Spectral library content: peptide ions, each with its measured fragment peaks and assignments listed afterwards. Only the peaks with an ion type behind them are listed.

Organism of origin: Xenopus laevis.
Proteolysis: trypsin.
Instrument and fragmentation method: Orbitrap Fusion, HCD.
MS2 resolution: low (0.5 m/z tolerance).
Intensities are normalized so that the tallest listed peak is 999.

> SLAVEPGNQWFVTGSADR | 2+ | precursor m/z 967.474
173.04	288	a2+
175.15	182	y1+
201.06	350	b2+
244.21	334	a3+
272.15	875	b3+
343.19	154	a4+ or y3-H2O+
371.19	208	b4+
505.16	154	y5+
606.24	264	y6+
705.39	217	y7+
852.45	283	y8+
853.47	148	y8+ isotope
1038.53	309	y9+
1039.47	196	y9+ isotope
1149.44	178	y10-NH3+
1166.57	145	y10+
1434.62	913	y13+
1435.59	999	y13+ isotope
1563.59	146	y14+
Conf.: 99%

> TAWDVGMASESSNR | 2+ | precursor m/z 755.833
145.16	157	a2+
159.02	535	imm W
173.17	170	b2+
175.11	271	y1+
272.16	105	y2-NH3+
432.26	102	y8-H2O++
463.22	98	y4+
474.14	160	b4+
592.25	115	y5+
679.29	227	y6+
750.33	373	y7+
881.27	222	y8+
882.40	117	y8+ isotope
938.38	999	y9+
939.36	401	y9+ isotope
1037.44	274	y10+
1038.41	181	y10+ isotope
1152.41	331	y11+
1153.49	202	y11+ isotope
Conf.: 99%

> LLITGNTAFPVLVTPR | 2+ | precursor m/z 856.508
175.14	62	y1+
199.14	384	a2+
227.12	709	b2+
272.13	146	y2+
340.23	115	b3+
356.15	67	y3-NH3+
373.17	326	y3+
374.18	119	y3+ isotope
441.26	100	b4+
472.28	84	y4+
585.38	123	y5+
678.03	63	y13-H2O++
781.41	999	y7+
782.46	428	y7+ isotope
928.46	580	y8+
929.47	323	y8+ isotope
999.55	469	y9+
1000.50	252	y9+ isotope
1100.54	245	y10+
1101.56	210	y10+ isotope
1214.62	224	y11+
1215.64	195	y11+ isotope
1254.59	94	y12-NH3+
1271.64	483	y12+
1272.62	337	y12+ isotope
1355.63	106	y13-NH3+
1356.61	66	y13-NH3+ isotope
1372.69	519	y13+
1373.70	470	y13+ isotope
1485.74	85	y14+
1486.76	89	y14+ isotope
Conf.: 99%